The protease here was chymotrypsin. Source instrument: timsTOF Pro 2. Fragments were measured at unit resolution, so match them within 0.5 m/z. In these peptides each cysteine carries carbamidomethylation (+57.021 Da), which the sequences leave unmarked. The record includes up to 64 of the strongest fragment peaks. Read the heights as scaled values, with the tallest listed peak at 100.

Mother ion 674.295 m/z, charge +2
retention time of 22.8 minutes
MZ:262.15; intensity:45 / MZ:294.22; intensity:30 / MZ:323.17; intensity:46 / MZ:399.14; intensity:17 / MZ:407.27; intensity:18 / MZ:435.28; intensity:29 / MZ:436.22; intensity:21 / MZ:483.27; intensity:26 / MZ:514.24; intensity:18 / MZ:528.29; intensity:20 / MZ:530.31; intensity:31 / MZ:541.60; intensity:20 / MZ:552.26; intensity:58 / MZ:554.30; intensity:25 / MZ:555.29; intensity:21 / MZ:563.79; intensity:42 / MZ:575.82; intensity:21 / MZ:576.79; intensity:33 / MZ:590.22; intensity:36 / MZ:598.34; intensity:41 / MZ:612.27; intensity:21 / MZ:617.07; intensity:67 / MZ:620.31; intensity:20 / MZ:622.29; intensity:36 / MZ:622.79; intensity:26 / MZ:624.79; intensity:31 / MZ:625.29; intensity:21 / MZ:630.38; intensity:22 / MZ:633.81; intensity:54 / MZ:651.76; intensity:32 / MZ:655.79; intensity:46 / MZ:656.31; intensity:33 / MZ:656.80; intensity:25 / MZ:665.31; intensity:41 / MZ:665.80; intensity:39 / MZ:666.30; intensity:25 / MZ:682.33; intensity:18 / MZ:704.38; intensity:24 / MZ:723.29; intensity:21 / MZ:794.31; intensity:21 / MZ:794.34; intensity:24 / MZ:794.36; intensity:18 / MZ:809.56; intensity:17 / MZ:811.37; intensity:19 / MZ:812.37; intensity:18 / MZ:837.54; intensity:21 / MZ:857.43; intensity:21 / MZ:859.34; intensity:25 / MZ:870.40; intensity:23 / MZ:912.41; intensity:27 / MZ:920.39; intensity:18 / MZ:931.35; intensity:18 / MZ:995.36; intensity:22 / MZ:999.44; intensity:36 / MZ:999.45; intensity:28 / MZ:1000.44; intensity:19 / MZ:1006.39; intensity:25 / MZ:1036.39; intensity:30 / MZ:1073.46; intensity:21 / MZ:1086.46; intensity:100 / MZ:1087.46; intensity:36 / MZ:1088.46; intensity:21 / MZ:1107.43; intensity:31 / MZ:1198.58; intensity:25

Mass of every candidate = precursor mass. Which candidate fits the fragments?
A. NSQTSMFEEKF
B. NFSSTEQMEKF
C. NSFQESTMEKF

NFSSTEQMEKF, candidate B.

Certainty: 0.99
Peak identities:
b2	262.15
y2	294.22
b4	436.22
y4	554.30
precursor-18(2+)	665.31
y5	682.33
b7	794.34
y6	811.37
y7	912.41
y8	999.44
b9-18	1036.39
y9	1086.46
y9 iso1	1087.46